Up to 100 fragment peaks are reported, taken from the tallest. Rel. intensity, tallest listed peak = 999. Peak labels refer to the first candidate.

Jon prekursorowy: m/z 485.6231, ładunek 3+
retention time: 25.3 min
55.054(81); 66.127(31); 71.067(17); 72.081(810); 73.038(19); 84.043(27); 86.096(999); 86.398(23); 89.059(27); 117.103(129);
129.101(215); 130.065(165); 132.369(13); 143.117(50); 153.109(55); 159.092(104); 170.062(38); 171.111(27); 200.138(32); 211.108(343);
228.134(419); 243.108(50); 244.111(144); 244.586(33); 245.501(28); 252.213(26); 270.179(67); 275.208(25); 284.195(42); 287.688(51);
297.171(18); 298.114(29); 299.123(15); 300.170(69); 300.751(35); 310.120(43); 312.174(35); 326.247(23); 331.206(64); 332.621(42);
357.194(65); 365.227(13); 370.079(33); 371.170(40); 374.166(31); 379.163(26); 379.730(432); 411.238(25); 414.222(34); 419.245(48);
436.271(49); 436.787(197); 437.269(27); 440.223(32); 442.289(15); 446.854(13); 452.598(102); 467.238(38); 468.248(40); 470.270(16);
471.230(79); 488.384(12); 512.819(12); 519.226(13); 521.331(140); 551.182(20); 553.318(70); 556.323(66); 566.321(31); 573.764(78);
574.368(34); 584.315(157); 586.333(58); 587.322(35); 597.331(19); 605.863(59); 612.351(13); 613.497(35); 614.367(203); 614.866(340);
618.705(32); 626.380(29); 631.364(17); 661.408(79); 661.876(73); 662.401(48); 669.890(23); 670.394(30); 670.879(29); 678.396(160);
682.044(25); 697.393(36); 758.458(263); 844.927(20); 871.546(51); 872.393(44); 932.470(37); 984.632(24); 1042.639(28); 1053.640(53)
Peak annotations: 275.21 (y2), 574.37 (y4), 287.69 (y4++), 661.41 (y5), 331.21 (y5++), 758.46 (y6), 379.73 (y6++), 871.55 (y7), 436.27 (y7++), 984.63 (y8), 521.33 (y9++), 614.37 (y10++), 678.40 (y11++), 452.60 (y11+++), 228.13 (b2), 414.22 (b3), 471.23 (b4), 584.32 (b5), 697.39 (b6), 129.10 (y1-H2O), 512.82 (y9-NH3++), 605.86 (y10-NH3++), 669.89 (y11-NH3++), 211.11 (b2-NH3), 200.14 (a2), 556.32 (a5), 143.12 (internal-GI-CO), 171.11 (internal-GI), 284.20 (internal-GII), 300.17 (internal-WI), 357.19 (internal-WGI), 371.17 (internal-PSW), 612.35 (internal-PSWIK), 72.08 (immonium V), 84.04 (immonium Q-NH3), 86.10 (immonium L/I), 159.09 (immonium W), 670.39 (y11-NH3++ isotope)
Likeliest peptide: VQWGIIPSWIKK (confidence 99%)
PTMs: none | Molecular formula: C72H111N17O15 | Calculated mass: 1453.8446 Da | Precursor error: +2.0 ppm | Explained intensity: 65% | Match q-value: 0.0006 | Precursor neutral mass: 1453.847 Da

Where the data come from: Enzyme: trypsin. Note that fragmentation was by CID.